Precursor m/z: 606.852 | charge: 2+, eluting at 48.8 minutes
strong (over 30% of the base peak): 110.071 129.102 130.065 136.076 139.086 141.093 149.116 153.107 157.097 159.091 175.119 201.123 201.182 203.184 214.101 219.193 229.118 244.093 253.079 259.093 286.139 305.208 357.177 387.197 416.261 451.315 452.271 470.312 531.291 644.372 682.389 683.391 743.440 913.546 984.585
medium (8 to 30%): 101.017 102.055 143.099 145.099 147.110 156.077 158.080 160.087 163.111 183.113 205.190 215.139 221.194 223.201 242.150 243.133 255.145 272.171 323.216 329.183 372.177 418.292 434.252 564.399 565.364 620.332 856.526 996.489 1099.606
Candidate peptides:
  IDAGLVLDQLR (0.99)
Modified residues: none; Molecular formula: C53H93N15O17; Monoisotopic mass: 1211.6874 Da; Share of listed intensity explained: 31%; Backbone bonds with an ion: 9 of 10
Annotation:
  175.12 y1+
  201.12 a2+
  229.12 b2+
  242.15 internal-AGL
  244.09 internal-DAG
  329.18 a4+
  357.18 b4+
  416.26 y3+
  531.29 y4+
  644.37 y5+
  743.44 y6+
  856.53 y7+
  913.55 y8+
  984.59 y9+
  1099.61 y10+

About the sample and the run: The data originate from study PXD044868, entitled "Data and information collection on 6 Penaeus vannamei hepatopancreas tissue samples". The sample derives from Penaeus vannamei. Recorded for this sample: material: hepatopancreas; treatment: white spot syndrome virus infection; time: 12 h post infection. Proteolysis: trypsin. Run on Q Exactive HF.